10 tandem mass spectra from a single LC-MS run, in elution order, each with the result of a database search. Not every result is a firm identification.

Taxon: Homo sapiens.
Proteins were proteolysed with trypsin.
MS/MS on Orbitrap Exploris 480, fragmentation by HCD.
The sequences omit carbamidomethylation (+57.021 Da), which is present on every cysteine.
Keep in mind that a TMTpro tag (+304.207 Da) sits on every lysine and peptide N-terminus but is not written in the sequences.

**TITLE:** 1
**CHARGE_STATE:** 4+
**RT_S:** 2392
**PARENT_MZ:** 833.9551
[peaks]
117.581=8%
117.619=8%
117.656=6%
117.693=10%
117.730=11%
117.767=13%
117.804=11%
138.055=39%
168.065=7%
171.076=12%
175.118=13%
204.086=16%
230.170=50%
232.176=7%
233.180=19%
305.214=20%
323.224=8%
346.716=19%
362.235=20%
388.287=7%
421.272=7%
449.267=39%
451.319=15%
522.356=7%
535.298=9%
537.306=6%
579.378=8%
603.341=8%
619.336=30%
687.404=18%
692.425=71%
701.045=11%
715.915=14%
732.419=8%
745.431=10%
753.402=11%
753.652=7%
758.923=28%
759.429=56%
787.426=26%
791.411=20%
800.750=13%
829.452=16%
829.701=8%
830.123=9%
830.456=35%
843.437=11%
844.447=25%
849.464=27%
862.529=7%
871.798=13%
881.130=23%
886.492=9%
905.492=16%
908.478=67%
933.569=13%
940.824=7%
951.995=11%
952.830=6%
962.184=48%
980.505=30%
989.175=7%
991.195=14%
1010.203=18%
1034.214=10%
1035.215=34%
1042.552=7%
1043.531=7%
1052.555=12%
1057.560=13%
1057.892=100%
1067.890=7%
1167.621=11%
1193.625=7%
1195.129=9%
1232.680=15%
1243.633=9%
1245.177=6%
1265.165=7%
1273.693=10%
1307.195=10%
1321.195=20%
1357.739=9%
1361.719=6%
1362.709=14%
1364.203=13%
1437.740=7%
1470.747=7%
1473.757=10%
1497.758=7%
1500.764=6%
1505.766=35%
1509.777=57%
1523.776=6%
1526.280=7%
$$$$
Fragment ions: 451.319 is y1, 522.356 is y2, 579.378 is y3, 692.425 is y4, 346.716 is y4++, 862.529 is y6, 933.569 is y7, 1232.680 is y10, 758.923 is y13++, 908.478 is y16++, 951.995 is y17++, 980.505 is y18++, 1245.177 is y20++, 830.456 is y20+++, 1273.693 is y21++, 849.464 is y21+++, 1357.739 is y23++, 905.492 is y23+++, 962.184 is y25+++, 991.195 is y26+++, 362.235 is b1, 449.267 is b2, 619.336 is b4, 787.426 is b6, 844.447 is b7, 687.404 is b9++, 715.915 is b10++, 759.429 is b11++, 701.045 is b17+++, 800.750 is b20+++, 843.437 is b22+++, 1321.195 is b23++, 881.130 is b23+++, 1042.552 is b17-NH3++, 421.272 is a2, 829.452 is p-H2O++++, 829.701 is p-NH3++++, 171.076 is int(P(+15.99)G), 305.214 is whole tag
Sequence: GSP(+15.99)GPAGPKGSP(+15.99)GEAGRP(+15.99)GEAGLP(+15.99)GAK
Confidence in the match: 70%
Measured neutral mass: 3331.791 Da

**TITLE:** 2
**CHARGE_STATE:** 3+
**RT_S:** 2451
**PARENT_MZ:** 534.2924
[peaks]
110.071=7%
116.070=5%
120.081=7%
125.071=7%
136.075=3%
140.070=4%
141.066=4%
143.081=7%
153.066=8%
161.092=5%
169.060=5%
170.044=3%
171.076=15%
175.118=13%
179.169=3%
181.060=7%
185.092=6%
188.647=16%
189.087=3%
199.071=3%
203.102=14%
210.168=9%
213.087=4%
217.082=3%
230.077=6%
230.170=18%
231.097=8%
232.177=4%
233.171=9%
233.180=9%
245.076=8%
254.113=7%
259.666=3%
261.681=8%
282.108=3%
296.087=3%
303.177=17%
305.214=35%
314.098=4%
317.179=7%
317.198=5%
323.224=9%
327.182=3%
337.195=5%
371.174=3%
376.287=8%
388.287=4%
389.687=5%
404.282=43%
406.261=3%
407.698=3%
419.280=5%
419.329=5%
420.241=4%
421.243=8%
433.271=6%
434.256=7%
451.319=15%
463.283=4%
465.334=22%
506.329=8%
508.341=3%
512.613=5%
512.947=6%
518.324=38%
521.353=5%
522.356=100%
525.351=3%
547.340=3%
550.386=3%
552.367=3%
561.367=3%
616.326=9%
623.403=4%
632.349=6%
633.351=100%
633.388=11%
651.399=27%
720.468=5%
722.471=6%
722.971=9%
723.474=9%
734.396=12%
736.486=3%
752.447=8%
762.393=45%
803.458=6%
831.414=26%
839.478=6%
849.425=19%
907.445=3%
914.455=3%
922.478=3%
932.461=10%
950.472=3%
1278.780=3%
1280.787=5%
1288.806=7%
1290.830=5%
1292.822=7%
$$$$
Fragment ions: no assignments
Sequence: unknown
Measured neutral mass: 1599.855 Da

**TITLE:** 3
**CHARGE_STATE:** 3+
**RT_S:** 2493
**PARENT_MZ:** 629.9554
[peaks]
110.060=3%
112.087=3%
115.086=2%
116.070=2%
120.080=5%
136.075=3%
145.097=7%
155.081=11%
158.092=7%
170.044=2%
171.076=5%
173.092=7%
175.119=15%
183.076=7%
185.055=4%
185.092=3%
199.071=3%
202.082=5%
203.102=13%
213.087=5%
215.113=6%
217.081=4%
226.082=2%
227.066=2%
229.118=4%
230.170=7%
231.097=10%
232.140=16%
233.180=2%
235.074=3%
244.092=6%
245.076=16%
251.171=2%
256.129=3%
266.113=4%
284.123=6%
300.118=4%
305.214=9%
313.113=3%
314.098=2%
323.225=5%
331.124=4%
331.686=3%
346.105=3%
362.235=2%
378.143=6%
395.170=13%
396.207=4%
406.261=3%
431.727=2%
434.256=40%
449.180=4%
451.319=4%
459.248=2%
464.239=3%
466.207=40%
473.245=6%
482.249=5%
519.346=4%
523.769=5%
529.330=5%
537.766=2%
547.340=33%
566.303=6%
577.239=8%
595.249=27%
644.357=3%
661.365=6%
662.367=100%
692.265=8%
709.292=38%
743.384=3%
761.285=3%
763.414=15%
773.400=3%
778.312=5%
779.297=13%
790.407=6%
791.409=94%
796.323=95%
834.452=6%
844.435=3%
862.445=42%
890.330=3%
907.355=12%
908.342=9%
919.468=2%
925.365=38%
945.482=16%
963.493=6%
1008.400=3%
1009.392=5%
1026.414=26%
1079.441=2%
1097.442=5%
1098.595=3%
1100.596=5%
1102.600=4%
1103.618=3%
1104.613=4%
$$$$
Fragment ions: 175.119 is y1, 232.140 is y2, 395.170 is y3, 466.207 is y4, 595.249 is y5, 709.292 is y6, 796.323 is y7, 925.365 is y8, 1026.414 is y9, 1097.442 is y10, 434.256 is b1, 547.340 is b2, 662.367 is b3, 791.409 is b4, 862.445 is b5, 963.493 is b6, 158.092 is y1-NH3, 215.113 is y2-NH3, 378.143 is y3-NH3, 449.180 is y4-NH3, 577.239 is y5-H2O, 692.265 is y6-NH3, 778.312 is y7-H2O, 779.297 is y7-NH3, 907.355 is y8-H2O, 908.342 is y8-NH3, 1008.400 is y9-H2O, 1009.392 is y9-NH3, 1079.441 is y10-H2O, 529.330 is b2-H2O, 644.357 is b3-H2O, 773.400 is b4-H2O, 844.435 is b5-H2O, 945.482 is b6-H2O, 406.261 is a1, 519.346 is a2, 763.414 is a4, 834.452 is a5, 145.097 is int(AT-CO), 155.081 is int(AT-H2O), 173.092 is int(AT), 199.071 is int(ES-H2O), 202.082 is int(SN), 203.102 is int(TE-CO), 213.087 is int(TE-H2O), 217.081 is int(ES), 226.082 is int(NE-H2O), 227.066 is int(DE-H2O), 229.118 is int(LD), 231.097 is int(TE), 235.074 is int(AM(+31.99)), 244.092 is int(NE), 245.076 is int(DE), 313.113 is int(ESN-H2O), 331.124 is int(ESN), 112.087 is Imm-R-NH3, 305.214 is whole tag
Sequence: ELDEATESNEAM(+31.99)GR
Confidence in the match: 90%
Protein: Myosin-11 (MYH11, P35749)
Measured neutral mass: 1886.844 Da

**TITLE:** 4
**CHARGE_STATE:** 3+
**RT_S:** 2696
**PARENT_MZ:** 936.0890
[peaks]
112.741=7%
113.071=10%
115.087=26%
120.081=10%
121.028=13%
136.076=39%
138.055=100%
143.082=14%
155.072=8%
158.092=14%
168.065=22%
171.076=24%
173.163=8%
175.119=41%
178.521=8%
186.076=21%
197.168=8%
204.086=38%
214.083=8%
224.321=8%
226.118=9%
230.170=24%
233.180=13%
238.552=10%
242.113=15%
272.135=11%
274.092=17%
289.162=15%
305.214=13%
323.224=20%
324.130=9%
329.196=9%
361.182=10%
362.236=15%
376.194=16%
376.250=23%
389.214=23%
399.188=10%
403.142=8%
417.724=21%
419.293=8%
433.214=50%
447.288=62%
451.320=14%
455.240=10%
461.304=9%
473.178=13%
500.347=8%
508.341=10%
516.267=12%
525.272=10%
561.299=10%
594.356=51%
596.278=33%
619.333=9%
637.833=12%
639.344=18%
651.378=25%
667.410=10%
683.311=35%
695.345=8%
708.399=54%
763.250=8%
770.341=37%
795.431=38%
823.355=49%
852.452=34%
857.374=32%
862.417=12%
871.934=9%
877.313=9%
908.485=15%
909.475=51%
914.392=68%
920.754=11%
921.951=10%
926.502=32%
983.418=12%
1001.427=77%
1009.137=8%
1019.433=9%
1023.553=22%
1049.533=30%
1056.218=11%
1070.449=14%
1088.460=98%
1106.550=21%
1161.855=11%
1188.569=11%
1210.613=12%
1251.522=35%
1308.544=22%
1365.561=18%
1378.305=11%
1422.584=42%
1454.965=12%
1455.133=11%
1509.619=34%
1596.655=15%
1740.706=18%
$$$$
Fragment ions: 175.119 is y1, 289.162 is y3, 376.194 is y4, 433.214 is y5, 596.278 is y6, 683.311 is y7, 770.341 is y8, 857.374 is y9, 914.392 is y10, 1001.427 is y11, 1088.460 is y12, 1251.522 is y13, 1308.544 is y14, 1365.561 is y15, 1422.584 is y16, 1509.619 is y17, 1596.655 is y18, 1740.706 is y20, 376.250 is b1, 447.288 is b2, 594.356 is b3, 651.378 is b4, 708.399 is b5, 795.431 is b6, 852.452 is b7, 909.475 is b8, 158.092 is y1-NH3, 272.135 is y3-NH3, 983.418 is y11-H2O, 1070.449 is y12-H2O, 419.293 is a2, 120.081 is Imm-F, 136.076 is Imm-Y, 305.214 is whole tag
Sequence: AAFGGSGGRGSSSGGGYSSGSSSYGSGGR at M+1
Confidence in the match: 90%
Protein: Keratin, type II cytoskeletal 2 epidermal (KRT2, P35908)
Measured neutral mass: 2805.245 Da (M+1 peak)

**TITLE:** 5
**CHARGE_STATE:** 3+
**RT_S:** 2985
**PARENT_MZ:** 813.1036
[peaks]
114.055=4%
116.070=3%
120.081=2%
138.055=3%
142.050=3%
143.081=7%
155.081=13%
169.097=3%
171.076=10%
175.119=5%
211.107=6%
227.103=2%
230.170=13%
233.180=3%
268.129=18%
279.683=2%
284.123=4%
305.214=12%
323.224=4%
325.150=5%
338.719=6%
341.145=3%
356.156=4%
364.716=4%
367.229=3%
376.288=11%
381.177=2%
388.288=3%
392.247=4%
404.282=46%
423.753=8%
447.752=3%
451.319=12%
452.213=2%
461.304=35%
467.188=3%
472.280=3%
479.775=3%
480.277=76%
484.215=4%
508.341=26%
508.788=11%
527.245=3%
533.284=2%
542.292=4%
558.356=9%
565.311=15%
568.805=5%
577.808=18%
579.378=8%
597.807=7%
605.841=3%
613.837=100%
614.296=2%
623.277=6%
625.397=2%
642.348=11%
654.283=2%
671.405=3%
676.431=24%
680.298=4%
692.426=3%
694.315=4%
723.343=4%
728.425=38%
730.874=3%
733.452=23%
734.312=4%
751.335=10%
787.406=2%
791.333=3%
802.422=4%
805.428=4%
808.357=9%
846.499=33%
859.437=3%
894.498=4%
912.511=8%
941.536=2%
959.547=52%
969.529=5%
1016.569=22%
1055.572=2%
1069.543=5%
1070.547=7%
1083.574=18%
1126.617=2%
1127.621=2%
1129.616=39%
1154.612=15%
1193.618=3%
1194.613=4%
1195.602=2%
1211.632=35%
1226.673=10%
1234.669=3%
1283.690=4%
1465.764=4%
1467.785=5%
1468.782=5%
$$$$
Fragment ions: 451.319 is y1, 508.341 is y2, 579.378 is y3, 676.431 is y4, 338.719 is y4++, 733.452 is y5, 367.229 is y5++, 846.499 is y6, 423.753 is y6++, 959.547 is y7, 480.277 is y7++, 1016.569 is y8, 508.788 is y8++, 1129.616 is y9, 565.311 is y9++, 1226.673 is y10, 613.837 is y10++, 1283.690 is y11, 642.348 is y11++, 1468.782 is y13, 404.282 is b1, 461.304 is b2, 558.356 is b3, 671.405 is b4, 728.425 is b5, 912.511 is b7, 969.529 is b8, 1083.574 is b9, 1154.612 is b10, 1211.632 is b11, 894.498 is b7-H2O, 1193.618 is b11-H2O, 1194.613 is b11-NH3, 376.288 is a1, 941.536 is a8, 1055.572 is a9, 1126.617 is a10, 143.081 is int(P(+15.99)G-CO), 155.081 is int(GP), 169.097 is int(PA), 171.076 is int(P(+15.99)G), 211.107 is int(PP(+15.99)), 227.103 is int(P(+15.99)P(+15.99)), 268.129 is int(GPP(+15.99)), 284.123 is int(P(+15.99)GP(+15.99)), 325.150 is int(GPP(+15.99)G), 341.145 is int(GP(+15.99)P(+15.99)G), 356.156 is int(PSGN), 381.177 is int(PP(+15.99)GP(+15.99)), 452.213 is int(PP(+15.99)GPS), 484.215 is int(PSGNAG), 305.214 is whole tag, 1127.621 is a10 isotope
Sequence: VGPP(+15.99)GPSGNAGPP(+15.99)GP(+15.99)P(+15.99)GPAGK
Confidence in the match: 90%
Protein: Collagen alpha-1(I) chain (COL1A1, P02452)
Measured neutral mass: 2436.289 Da

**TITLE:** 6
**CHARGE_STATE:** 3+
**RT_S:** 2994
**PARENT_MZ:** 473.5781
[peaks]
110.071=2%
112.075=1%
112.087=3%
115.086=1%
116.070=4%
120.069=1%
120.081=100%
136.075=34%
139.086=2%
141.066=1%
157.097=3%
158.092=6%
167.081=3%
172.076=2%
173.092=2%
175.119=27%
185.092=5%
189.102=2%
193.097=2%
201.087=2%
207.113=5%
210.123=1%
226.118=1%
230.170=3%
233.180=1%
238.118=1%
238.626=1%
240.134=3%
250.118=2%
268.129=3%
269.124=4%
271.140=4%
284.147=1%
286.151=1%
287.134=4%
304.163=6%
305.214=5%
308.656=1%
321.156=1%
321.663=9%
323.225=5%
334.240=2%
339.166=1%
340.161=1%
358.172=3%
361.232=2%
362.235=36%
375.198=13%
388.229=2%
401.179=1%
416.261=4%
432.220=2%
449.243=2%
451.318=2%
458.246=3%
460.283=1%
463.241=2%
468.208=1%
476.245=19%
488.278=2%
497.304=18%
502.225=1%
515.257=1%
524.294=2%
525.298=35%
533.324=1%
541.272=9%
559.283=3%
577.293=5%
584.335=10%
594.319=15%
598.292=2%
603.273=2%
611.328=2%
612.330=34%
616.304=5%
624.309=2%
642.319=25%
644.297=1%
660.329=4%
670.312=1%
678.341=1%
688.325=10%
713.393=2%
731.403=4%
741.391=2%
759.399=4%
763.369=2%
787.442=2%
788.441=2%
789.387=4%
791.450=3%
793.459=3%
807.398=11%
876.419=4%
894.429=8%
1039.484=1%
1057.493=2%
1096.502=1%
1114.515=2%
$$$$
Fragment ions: 175.119 is y1, 304.163 is y2, 375.198 is y3, 476.245 is y4, 238.626 is y4++, 577.293 is y5, 660.329 is y6, 807.398 is y7, 894.429 is y8, 1057.493 is y9, 362.235 is b1, 525.298 is b2, 612.330 is b3, 759.399 is b4, 158.092 is y1-NH3, 286.151 is y2-H2O, 287.134 is y2-NH3, 358.172 is y3-NH3, 559.283 is y5-H2O, 642.319 is y6-H2O, 321.663 is y6-H2O++, 789.387 is y7-H2O, 876.419 is y8-H2O, 1039.484 is y9-H2O, 594.319 is b3-H2O, 741.391 is b4-H2O, 334.240 is a1, 497.304 is a2, 584.335 is a3, 731.403 is a4, 157.097 is int(T(-18.01)T-CO), 167.081 is int(T(-18.01)T-H2O), 173.092 is int(TA), 185.092 is int(T(-18.01)T), 201.087 is int(AE), 112.087 is Imm-R-NH3, 120.081 is Imm-F, 136.075 is Imm-Y, 305.214 is whole tag
Sequence: GYSFT(-18.01)TTAER
Confidence in the match: 65%
Runners-up: GYSFTT(-18.01)TAER (prob. 25%)
Too few site-determining ions to place the modification firmly.
Measured neutral mass: 1417.712 Da

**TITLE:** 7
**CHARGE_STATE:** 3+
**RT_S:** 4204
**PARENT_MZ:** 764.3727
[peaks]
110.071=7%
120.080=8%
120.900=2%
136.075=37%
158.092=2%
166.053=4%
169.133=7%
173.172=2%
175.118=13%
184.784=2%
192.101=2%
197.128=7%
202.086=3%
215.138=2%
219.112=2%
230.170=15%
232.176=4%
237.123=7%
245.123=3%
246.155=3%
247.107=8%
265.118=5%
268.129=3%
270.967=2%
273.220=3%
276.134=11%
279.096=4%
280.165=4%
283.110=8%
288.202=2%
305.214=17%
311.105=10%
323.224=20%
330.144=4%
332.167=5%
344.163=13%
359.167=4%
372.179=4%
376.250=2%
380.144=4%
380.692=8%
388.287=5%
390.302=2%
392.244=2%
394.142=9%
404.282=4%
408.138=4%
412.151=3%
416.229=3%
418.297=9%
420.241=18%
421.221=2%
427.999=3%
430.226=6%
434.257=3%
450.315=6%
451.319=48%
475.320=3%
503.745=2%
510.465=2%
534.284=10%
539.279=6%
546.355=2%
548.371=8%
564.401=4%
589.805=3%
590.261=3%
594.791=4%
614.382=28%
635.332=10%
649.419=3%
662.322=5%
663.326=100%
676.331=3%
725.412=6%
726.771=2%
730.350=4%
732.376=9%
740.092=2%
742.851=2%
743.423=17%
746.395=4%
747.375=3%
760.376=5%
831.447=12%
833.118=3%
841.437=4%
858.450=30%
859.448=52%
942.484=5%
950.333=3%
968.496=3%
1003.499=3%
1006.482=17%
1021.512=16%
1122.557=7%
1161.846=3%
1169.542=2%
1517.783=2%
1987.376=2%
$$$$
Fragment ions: 451.319 is y1, 614.382 is y2, 743.423 is y3, 858.450 is y4, 1021.512 is y5, 1122.557 is y6, 420.241 is b1, 534.284 is b2, 663.326 is b3, 760.376 is b4, 859.448 is b5, 1006.482 is b6, 1169.542 is b7, 725.412 is y3-H2O, 1003.499 is y5-H2O, 841.437 is b5-H2O, 942.484 is b6-CH4SO, 392.244 is a1, 635.332 is a3, 831.447 is a5, 169.133 is int(PV-CO), 197.128 is int(PV), 237.123 is int(YT-CO), 247.107 is int(YT-H2O), 265.118 is int(YT), 279.096 is int(YD), 283.110 is int(M(+15.99)Y-CO), 311.105 is int(M(+15.99)Y), 344.163 is int(PVM(+15.99)), 380.144 is int(TYD), 394.142 is int(M(+15.99)YT-H2O), 408.138 is int(YDE), 412.151 is int(M(+15.99)YT), 136.075 is Imm-Y, 305.214 is whole tag
Sequence: N(+0.98)NEPVM(+15.99)YTYDEYK
Confidence in the match: 98%
Protein: Collagen alpha-1(VIII) chain (COL8A1, P27658)
Measured neutral mass: 2290.096 Da

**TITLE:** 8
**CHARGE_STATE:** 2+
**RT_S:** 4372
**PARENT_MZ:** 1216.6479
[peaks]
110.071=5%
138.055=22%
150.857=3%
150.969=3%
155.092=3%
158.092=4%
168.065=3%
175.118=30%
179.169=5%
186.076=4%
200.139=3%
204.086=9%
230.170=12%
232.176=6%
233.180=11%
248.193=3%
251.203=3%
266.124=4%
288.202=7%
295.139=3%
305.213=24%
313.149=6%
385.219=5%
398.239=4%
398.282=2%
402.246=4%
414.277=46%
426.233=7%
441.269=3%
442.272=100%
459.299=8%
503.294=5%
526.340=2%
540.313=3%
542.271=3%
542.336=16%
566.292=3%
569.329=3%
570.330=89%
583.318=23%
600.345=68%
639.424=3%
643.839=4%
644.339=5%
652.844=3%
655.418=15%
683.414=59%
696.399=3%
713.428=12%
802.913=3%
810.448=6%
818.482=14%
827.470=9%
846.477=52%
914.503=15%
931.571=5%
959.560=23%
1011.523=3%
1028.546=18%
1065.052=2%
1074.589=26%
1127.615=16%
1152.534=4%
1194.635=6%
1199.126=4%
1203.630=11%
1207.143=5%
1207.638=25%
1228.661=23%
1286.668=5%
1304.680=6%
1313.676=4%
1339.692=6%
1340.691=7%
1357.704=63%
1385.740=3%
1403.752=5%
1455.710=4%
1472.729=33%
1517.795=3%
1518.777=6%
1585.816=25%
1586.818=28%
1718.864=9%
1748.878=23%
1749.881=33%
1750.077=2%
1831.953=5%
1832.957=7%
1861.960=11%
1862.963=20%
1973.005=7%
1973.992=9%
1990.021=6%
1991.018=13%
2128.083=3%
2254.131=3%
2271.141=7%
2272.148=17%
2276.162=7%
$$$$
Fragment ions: 175.118 is y1, 288.202 is y2, 402.246 is y3, 503.294 is y4, 600.345 is y5, 713.428 is y6, 827.470 is y7, 914.503 is y8, 1028.546 is y9, 1127.615 is y10, 1228.661 is y11, 1357.704 is y12, 1472.729 is y13, 1585.816 is y14, 1748.878 is y15, 1861.960 is y16, 1990.021 is y17, 442.272 is b1, 570.330 is b2, 683.414 is b3, 846.477 is b4, 959.560 is b5, 1074.589 is b6, 1203.630 is b7, 1304.680 is b8, 1403.752 is b9, 1517.795 is b10, 802.913 is b11++, 1718.864 is b12, 1831.953 is b13, 158.092 is y1-NH3, 385.219 is y3-NH3, 583.318 is y5-NH3, 696.399 is y6-NH3, 810.448 is y7-NH3, 1011.523 is y9-NH3, 1339.692 is y12-H2O, 1455.710 is y13-NH3, 1973.005 is y17-NH3, 1286.668 is b8-H2O, 1385.740 is b9-H2O, 1586.818 is b11-H2O, 414.277 is a1, 542.336 is a2, 655.418 is a3, 818.482 is a4, 931.571 is a5, 1207.143 is p-H2O++, 1207.638 is p-NH3++, 295.139 is int(PTN-H2O), 313.149 is int(PTN), 426.233 is int(NIPT), 110.071 is Imm-H, 305.213 is whole tag, 1340.691 is y12-H2O isotope, 1749.881 is y15 isotope, 1832.957 is b13 isotope, 1862.963 is y16 isotope, 1991.018 is y17 isotope
Sequence: HQLYIDETVNSNIPTNLR at M+1
Confidence in the match: 99%
Protein: Fibrinogen beta chain (FGB, P02675)
Measured neutral mass: 2431.281 Da (M+1 peak)

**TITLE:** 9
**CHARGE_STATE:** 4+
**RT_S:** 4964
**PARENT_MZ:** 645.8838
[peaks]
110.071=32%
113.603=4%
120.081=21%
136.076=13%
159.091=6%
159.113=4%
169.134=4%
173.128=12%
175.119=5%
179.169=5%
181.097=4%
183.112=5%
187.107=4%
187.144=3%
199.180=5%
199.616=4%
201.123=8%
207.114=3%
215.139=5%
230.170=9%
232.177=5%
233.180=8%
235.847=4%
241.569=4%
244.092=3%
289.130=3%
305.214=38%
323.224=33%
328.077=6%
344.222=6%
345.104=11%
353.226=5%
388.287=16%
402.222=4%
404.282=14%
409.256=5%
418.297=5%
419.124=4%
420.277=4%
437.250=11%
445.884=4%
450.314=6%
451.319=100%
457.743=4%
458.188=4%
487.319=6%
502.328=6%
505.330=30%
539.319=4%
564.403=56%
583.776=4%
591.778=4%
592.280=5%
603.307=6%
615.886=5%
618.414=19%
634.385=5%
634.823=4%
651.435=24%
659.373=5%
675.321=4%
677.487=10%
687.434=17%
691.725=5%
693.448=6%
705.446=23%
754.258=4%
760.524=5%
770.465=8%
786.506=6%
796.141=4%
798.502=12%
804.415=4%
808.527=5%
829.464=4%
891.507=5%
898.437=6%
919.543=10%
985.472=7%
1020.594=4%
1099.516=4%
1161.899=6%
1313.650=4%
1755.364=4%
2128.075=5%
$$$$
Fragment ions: 451.319 is y1, 564.403 is y2, 651.435 is y3, 798.502 is y4, 404.282 is b1, 505.330 is b2, 618.414 is b3, 705.446 is b4, 919.543 is b6, 1020.594 is b7, 770.465 is b9++, 891.507 is b11++, 487.319 is b2-H2O, 687.434 is b4-H2O, 786.506 is b5-H2O, 159.113 is int(SV-CO), 173.128 is int(IS-CO), 183.112 is int(IS-H2O), 187.107 is int(SV), 187.144 is int(TI-CO), 201.123 is int(IS), 215.139 is int(TI), 634.385 is int(SKN), 120.081 is Imm-F, 305.214 is whole tag
Sequence: VTISVDTSKNQFSLK at M+1
Confidence in the match: 95%
Measured neutral mass: 2579.506 Da (M+1 peak)

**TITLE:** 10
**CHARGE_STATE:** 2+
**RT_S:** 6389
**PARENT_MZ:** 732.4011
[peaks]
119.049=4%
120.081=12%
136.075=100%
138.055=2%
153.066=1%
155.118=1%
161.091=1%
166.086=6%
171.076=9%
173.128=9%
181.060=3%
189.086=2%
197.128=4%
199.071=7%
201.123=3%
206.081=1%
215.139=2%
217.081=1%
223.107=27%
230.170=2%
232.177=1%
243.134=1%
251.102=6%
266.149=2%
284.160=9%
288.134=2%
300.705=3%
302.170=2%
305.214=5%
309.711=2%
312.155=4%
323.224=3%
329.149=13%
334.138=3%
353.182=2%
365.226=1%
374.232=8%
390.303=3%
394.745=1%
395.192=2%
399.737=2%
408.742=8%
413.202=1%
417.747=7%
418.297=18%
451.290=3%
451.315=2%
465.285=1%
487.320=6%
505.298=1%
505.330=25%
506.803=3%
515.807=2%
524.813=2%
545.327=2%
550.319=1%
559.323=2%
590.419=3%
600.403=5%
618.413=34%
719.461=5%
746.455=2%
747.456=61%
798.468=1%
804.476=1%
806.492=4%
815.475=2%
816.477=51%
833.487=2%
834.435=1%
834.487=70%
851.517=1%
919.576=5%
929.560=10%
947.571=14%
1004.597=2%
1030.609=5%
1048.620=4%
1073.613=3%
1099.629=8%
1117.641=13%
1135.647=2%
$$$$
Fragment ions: 166.086 is y1, 329.149 is y2, 418.297 is b1, 505.330 is b2, 618.413 is b3, 747.456 is b4, 834.487 is b5, 947.571 is b6, 1048.620 is b7, 1135.647 is b8, 487.320 is b2-H2O, 600.403 is b3-H2O, 816.477 is b5-H2O, 929.560 is b6-H2O, 1030.609 is b7-H2O, 1117.641 is b8-H2O, 390.303 is a1, 590.419 is a3, 719.461 is a4, 806.492 is a5, 919.576 is a6, 161.091 is int(TS-CO), 171.076 is int(TS-H2O), 173.128 is int(SL-CO), 189.086 is int(TS), 197.128 is int(LT-H2O), 199.071 is int(ES-H2O), 201.123 is int(SL), 215.139 is int(LT), 217.081 is int(ES), 223.107 is int(SY-CO), 243.134 is int(LE), 251.102 is int(SY), 284.160 is int(SLT-H2O), 302.170 is int(SLT), 120.081 is Imm-F, 136.075 is Imm-Y, 305.214 is whole tag
Sequence: LSLESLTSYF
Confidence in the match: 99%
Protein: Apolipoprotein B-100 (APOB, P04114)
Measured neutral mass: 1462.788 Da